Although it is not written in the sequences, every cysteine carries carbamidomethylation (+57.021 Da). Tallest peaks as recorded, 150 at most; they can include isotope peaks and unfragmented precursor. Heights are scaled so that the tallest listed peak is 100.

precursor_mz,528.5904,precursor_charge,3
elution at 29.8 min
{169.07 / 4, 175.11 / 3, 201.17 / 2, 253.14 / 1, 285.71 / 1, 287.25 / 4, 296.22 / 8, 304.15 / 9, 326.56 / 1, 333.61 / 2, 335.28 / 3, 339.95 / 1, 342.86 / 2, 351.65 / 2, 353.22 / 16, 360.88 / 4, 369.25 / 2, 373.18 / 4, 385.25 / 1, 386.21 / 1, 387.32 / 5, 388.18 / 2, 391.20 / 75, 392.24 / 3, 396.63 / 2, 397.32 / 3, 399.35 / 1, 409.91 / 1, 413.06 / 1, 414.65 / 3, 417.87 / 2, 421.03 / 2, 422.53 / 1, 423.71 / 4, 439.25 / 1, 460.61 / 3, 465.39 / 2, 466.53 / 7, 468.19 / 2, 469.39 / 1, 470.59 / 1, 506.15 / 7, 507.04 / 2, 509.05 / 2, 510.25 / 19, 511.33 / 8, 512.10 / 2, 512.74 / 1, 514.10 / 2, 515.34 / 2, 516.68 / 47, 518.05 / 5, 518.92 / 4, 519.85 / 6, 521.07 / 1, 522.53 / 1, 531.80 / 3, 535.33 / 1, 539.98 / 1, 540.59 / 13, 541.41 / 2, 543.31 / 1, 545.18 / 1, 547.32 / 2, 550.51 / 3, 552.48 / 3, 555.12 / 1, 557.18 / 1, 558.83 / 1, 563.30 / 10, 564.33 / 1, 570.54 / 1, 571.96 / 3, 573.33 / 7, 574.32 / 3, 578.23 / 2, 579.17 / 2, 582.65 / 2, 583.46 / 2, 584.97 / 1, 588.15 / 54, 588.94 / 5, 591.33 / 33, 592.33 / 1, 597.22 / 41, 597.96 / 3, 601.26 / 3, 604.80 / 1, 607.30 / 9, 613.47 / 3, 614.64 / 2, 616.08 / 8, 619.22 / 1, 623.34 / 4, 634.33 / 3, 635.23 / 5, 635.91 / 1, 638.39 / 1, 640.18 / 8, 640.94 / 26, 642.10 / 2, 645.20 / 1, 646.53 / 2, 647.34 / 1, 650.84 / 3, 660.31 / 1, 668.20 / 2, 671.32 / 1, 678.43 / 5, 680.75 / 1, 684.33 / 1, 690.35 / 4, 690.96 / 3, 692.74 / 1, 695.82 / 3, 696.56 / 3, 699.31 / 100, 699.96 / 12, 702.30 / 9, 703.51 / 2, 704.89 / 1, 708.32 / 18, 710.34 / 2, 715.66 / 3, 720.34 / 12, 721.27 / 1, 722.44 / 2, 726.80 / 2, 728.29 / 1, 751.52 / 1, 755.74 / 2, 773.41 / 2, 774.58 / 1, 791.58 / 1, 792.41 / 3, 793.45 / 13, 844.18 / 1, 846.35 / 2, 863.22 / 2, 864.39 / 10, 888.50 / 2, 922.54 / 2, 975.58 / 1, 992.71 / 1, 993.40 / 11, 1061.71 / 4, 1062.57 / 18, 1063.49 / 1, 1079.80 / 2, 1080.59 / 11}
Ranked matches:
1. APPSPLN(deam)DAESLSER [98%]
Mods: deamidation on N7 | Theoretical neutral mass: 1582.7475 Da | Matched intensity: 60% | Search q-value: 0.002 | Observed mass: 1582.749 Da
Assignments: {"169.07": "b2+", "175.11": "y1+", "304.15": "y2+", "353.22": "b4+", "373.18": "y3-H2O+", "391.20": "y3+", "392.24": "y3+ M+1", "397.32": "b8++", "540.59": "b11++", "563.30": "b6+", "564.33": "b6+ M+1", "573.33": "y5-H2O+", "588.15": "b12-H2O++", "591.33": "y5+", "592.33": "y5+ M+1", "597.22": "b12++", "607.30": "y11-H2O++", "640.94": "b13++", "678.43": "b7+", "699.31": "y13-H2O++", "702.30": "y6-H2O+", "708.32": "y13++", "720.34": "y6+", "721.27": "y6+ M+1", "773.41": "y7-H2O+", "774.58": "y7-H2O+ M+1", "793.45": "b8+", "864.39": "b9+", "993.40": "b10+", "1062.57": "b11-H2O+", "1063.49": "b11-H2O+ M+1", "1080.59": "b11+"}

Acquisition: Sampled organism(s): Arabidopsis thaliana. Digestion of the proteins employed trypsin. Precursors were fragmented using CID; instrument: LTQ Orbitrap. MS2 resolution: low (0.5 m/z tolerance).